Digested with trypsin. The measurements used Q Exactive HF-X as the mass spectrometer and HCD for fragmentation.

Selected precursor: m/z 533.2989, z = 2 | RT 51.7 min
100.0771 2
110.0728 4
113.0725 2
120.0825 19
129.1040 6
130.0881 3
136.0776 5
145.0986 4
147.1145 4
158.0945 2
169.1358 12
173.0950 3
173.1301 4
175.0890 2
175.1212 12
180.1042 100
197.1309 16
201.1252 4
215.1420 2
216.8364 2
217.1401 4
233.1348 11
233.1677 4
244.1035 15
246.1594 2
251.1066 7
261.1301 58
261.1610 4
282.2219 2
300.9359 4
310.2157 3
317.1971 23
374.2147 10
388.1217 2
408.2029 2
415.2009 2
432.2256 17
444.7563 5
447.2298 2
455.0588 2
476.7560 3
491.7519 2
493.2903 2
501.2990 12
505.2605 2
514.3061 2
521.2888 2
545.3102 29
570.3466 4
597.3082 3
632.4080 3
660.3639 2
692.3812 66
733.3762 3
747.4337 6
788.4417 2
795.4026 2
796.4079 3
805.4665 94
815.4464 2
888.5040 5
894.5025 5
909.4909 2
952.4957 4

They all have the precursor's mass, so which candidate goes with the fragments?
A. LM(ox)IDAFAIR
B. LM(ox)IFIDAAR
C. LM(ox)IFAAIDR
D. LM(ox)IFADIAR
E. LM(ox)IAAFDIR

Answer: B, LM(ox)IFIDAAR.

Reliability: 99%
Fragment matches:
- y1+, 175.1212
- y2+, 246.1594
- y3+, 317.1971
- y4+, 432.2256
- y5+, 545.3102
- y6+, 692.3812
- y7+, 805.4665
- y8+, 952.4957
- y8++, 476.7560
- b2+, 261.1301
- b3+, 374.2147
- b4+, 521.2888
- y1-NH3+, 158.0945
- y4-NH3+, 415.2009
- y7-NH3+, 788.4417
- y8-CH4SO+, 888.5040
- y8-CH4SO++, 444.7563
- b2-CH4SO+, 197.1309
- b3-CH4SO+, 310.2157
- a2+, 233.1348
- a4+, 493.2903
- precursor-CH4SO++, 501.2990
- int IF-CO, 233.1677
- int IF, 261.1610
- int M(ox)IF, 408.2029
- int FIDA, 447.2298
- imm. F, 120.0825